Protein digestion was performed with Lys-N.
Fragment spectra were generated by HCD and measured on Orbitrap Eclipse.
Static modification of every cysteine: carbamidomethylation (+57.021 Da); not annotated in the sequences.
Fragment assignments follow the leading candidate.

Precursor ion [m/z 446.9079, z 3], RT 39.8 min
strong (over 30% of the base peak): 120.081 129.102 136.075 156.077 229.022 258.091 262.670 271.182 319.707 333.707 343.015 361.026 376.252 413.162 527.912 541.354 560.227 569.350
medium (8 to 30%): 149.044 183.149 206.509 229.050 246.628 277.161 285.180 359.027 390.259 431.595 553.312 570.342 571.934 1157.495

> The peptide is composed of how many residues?
Peptide length = 11 residues.

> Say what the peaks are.
  156.077 y1 +H
  413.162 y3 +PC
  560.227 y4 +F
  569.350 b5
  285.180 b5 2+
  333.707 b6 2+ +P
  541.354 a5
  120.081 immonium F

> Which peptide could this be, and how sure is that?
KGRNIPIFPCH
Probability: 0.99